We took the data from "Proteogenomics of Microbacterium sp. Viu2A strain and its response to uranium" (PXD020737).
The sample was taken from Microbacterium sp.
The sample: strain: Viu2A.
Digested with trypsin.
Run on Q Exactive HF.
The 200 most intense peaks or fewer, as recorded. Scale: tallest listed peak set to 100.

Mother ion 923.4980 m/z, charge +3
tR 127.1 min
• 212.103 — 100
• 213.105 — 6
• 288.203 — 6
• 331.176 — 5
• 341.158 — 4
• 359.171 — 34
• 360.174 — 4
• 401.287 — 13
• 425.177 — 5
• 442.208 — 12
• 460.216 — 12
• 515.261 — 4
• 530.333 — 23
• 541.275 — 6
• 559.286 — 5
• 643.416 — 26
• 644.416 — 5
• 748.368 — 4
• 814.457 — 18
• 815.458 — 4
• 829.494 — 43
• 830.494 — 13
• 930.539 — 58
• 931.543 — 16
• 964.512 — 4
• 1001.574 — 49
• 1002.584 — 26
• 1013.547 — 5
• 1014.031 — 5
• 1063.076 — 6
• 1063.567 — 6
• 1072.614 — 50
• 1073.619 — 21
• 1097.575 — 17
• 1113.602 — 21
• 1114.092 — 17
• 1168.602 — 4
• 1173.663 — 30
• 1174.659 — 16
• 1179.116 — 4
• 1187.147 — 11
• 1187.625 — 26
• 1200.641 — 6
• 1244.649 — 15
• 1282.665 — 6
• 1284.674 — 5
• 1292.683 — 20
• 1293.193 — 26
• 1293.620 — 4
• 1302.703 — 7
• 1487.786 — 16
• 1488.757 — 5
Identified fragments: 288.20 is y2 +LR; 401.29 is y3 +I; 530.33 is y4 +E; 643.42 is y5 +L; 829.49 is y6 +W; 930.54 is y7 +T; 1001.57 is y8 +A; 1072.61 is y9 +A; 1173.66 is y10 +T; 1302.70 is y11 +E; 1487.79 is y13 +AN; 1013.55 is y18 2+; 1063.08 is y19 2+ +V; 1113.60 is y20 2+ +T; 1187.15 is y21 2+ +F; 1292.68 is y23 2+ +PN; 212.10 is internal PN; 359.17 is internal PNF; 460.22 is internal PNFT; 559.29 is internal PNFTV; 213.11 is internal PN isotope; 360.17 is internal PNF isotope; 644.42 is y5 isotope; 830.49 is y6 isotope; 931.54 is y7 isotope; 1002.58 is y8 isotope; 1073.62 is y9 isotope; 1174.66 is y10 isotope; 1293.19 is y23 2+ isotope
Hits: {"AIPNFTVVRPADANETAATWLEILR": "almost certain, 99%"}
PTMs: none | Monoisotopic mass: 2767.4657 Da | Precursor error: +2.3 ppm | Bond coverage: 16 of 24 | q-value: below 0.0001 | Observed mass: 2767.472 Da | Order not shown by the fragments: A1-I2, P3-N4, V8-D12, A13-N14, L24-R25